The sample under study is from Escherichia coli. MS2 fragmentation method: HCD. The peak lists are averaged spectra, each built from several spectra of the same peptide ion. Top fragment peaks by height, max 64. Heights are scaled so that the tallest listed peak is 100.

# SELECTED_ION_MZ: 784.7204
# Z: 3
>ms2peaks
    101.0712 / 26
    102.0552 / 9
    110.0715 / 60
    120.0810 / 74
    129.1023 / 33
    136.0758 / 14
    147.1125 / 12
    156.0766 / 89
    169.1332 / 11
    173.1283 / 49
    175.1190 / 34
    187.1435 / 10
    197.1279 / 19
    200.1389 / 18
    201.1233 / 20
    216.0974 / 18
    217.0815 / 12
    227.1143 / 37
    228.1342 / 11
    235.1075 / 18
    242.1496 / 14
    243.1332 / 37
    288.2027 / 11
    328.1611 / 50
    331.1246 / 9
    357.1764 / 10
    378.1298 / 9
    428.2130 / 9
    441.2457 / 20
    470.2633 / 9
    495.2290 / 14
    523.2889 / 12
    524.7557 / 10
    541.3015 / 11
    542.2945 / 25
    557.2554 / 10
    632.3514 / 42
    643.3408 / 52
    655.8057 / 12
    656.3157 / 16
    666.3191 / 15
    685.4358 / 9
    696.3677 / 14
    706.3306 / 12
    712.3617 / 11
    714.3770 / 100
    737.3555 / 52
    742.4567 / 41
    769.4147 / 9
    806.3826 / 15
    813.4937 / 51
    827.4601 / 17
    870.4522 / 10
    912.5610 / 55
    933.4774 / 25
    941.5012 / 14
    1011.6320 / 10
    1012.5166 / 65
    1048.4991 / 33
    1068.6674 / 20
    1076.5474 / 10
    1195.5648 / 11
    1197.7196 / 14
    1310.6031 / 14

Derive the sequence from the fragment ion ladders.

The precursor at m/z 784.7204 with charge 3+ has a neutral mass of 2351.139 Da.

The y series is read from the C-terminus and starts from water plus a proton (19.018):
y1 156.0766: +137.0588 = H
y2 227.1143: +71.0377 = A
y3 328.1611: +101.0468 = T
y4 441.2457: +113.0846 = L/I
y5 542.2945: +101.0488 = T
y6 643.3408: +101.0463 = T
y7 714.3770: +71.0362 = A
y8 827.4601: +113.0831 = L/I
y9 941.5012: +114.0411 = N
The gap from the last y ion to the whole peptide (MH+) is 1410.65, which corresponds to a gap, left open

b series | from N-terminus | start H+ (1.007):
b2 243.1332: +242.1259 = possibly E + L/I, or K + N (order not shown)
b3 357.1764: +114.0432 = N
b4 428.2130: +71.0366 = A
b6 666.3191: +238.1061 = possibly H + T (order not shown)
b7 737.3555: +71.0364 = A
b9 933.4774: +196.1219 = possibly P + V (order not shown)
b10 1048.4991: +115.0217 = D
b11 1195.5648: +147.0657 = F
b12 1310.6031: +115.0383 = D

From b 1310.6031, y 941.5012 and the neutral mass: 101.05 = T

Reading, N- to C-terminus: [242.1259]NA[238.1061]A[196.1219]DFDTNLATTLTAH (unresolved stretches are given as masses). Leu and Ile weigh the same, so both are written L.

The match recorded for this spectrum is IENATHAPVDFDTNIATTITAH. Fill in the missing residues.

The gap of 242.1259 is IE, calculated 242.127.
The gap of 238.1061 is TH, calculated 238.107.
The gap of 196.1219 is PV, calculated 196.121.
Peptide mass: 2351.139 Da (calculated).

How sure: 99%
Assignments:
imm E 102.0552
imm H 110.0715
imm F 120.0810
y1 156.0766
PV-CO internal 169.1332
PV internal 197.1279
NI-CO internal 200.1389
TN internal 216.0974
DT internal 217.0815
y2 227.1143
NI internal 228.1342
b2 243.1332
y3 328.1611
DTN internal 331.1246
b3 357.1764
DFD internal 378.1298
b4 428.2130
y4 441.2457
b10²⁺ 524.7557
y5 542.2945
y6 643.3408
b12²⁺ 655.8057
b12²⁺ iso1 656.3157
b6 666.3191
y7-H2O 696.3677
b13²⁺ 706.3306
y7 714.3770
b7 737.3555
y8 827.4601
b9 933.4774
y9 941.5012
b10 1048.4991
b11 1195.5648
b12 1310.6031